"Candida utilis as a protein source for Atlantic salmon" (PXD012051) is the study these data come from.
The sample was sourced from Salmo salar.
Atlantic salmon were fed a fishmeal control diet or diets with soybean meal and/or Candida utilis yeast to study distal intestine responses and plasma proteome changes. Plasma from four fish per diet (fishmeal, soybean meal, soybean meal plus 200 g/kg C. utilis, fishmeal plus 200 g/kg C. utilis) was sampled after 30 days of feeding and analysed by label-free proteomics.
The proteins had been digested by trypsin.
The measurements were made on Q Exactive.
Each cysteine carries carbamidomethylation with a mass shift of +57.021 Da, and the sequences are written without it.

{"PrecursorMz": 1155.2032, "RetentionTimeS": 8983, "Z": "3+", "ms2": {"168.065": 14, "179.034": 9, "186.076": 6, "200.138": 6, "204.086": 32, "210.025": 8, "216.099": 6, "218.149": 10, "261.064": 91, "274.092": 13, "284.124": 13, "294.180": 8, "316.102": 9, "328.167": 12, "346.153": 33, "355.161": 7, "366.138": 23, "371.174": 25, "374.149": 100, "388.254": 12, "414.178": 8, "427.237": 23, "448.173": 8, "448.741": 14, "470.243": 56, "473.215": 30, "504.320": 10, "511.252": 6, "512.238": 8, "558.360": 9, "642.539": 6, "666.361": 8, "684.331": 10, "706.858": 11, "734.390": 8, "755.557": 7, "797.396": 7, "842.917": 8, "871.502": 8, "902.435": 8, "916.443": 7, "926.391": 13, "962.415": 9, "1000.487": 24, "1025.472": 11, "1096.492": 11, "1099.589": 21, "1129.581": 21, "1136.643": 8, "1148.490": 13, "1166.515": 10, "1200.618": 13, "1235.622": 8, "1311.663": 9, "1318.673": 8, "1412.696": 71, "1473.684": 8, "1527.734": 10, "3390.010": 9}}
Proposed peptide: [Carbamyl]-CGLVPVMVEQYDADLCSAPGEASSYYAVAVAK, probability 0.40
Fragment assignments: 200.138 y2-H2O | 218.149 y2 | 261.064 b2 | 284.124 internal-PGE | 328.167 internal-PVM | 346.153 a3 | 355.161 internal-APGE | 374.149 b3 | 388.254 y4 | 427.237 internal-VPVM | 473.215 b4 | 558.360 y6 | 706.858 y14²⁺ | 1129.581 y11 | 1412.696 y14